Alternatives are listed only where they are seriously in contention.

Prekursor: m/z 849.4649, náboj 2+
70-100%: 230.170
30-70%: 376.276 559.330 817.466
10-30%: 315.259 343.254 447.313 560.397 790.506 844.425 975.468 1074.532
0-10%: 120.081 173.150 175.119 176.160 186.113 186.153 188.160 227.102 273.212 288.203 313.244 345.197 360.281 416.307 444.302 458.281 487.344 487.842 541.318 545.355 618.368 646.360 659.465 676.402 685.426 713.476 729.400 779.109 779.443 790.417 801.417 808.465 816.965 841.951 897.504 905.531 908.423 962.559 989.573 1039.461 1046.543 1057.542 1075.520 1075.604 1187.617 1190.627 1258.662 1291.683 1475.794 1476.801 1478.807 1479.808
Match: (tmt)-LTDSM(ox)DMVLAK(tmt) - 99%
PTMs: a TMT 6/10/11-plex tag on the N-terminus, oxidation on M5 and a TMT 6/10/11-plex tag on K11 | Molecular formula: C67[13C]8H130N14[15N]2O23S2 | Calculated monoisotopic mass: 1696.9145 Da | Matched intensity: 76% | Cleavages seen: 10 of 10 | Protein match: Nebulin (Neb, A0A571BF58) | Residues whose order the peaks leave open: none
Assigned peaks: {"cleaved tag": 230.170, "a1": 315.259, "b1": 343.254, "y1": 376.276, "a2": 416.307, "b2": 444.302, "y2": 447.313, "b3-H2O": 541.318, "b3": 559.330, "y3": 560.397, "a4": 618.368, "b4": 646.360, "y4": 659.465, "b5-CH4SO": 729.400, "y5": 790.506, "p-CH4SO++": 817.466, "b6-CH4SO": 844.425, "y6": 905.531, "b6": 908.423, "b7-CH4SO": 975.468, "b7": 1039.461, "b8-CH4SO": 1074.532, "y8-CH4SO": 1075.604, "b9-CH4SO": 1187.617, "y9-CH4SO": 1190.627, "b10-CH4SO": 1258.662, "y10-CH4SO": 1291.683}

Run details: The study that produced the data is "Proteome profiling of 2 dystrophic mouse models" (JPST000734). The specimen is from Mus musculus. Recorded for this sample: strain: C57BL/6 background; material: tibialis anterior muscle; health: mixed: healthy and Duchenne muscular dystrophy models; time: 16 weeks of age; multiplexed genotypes: wild type, mdx, mdx52 (3 mice each); fraction: IEF fraction 23. Digestion was done with trypsin. MS/MS on Q Exactive, fragmentation by HCD.